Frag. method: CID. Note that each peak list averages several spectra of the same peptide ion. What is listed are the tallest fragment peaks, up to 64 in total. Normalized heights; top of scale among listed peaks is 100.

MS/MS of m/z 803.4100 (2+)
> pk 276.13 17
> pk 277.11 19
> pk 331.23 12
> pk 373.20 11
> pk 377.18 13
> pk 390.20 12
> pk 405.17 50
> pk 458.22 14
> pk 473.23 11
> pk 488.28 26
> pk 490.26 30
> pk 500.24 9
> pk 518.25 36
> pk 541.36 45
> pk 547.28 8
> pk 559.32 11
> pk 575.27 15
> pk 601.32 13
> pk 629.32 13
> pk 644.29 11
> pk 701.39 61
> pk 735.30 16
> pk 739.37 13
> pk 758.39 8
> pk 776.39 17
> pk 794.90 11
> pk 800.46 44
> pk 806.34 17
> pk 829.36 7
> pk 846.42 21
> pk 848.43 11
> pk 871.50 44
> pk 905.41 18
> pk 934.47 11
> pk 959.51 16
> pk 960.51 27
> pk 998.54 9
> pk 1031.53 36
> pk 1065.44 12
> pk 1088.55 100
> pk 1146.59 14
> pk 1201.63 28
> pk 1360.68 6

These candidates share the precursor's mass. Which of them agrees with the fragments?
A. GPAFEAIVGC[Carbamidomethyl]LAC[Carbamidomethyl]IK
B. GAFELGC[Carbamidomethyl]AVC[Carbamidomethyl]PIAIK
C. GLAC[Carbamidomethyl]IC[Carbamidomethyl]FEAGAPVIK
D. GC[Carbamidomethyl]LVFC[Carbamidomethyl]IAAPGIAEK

B - GAFELGC[Carbamidomethyl]AVC[Carbamidomethyl]PIAIK. b and y ion matches: 1 for A, 18 for B, 0 for C and 0 for D.

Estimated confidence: 0.99
Ion assignments: {"b3": 276.13, "internal FE": 277.11, "y3": 331.23, "a4": 377.18, "internal FEL": 390.20, "b4": 405.17, "a5": 490.26, "b5-H2O": 500.24, "b5": 518.25, "y5": 541.36, "a6": 547.28, "b6": 575.27, "y11++": 601.32, "y6": 701.39, "b7": 735.30, "y13++": 739.37, "parent-NH3++": 794.90, "y7": 800.46, "b8": 806.34, "y8": 871.50, "b9": 905.41, "y9": 1031.53, "b10": 1065.44, "y10": 1088.55, "y11": 1201.63}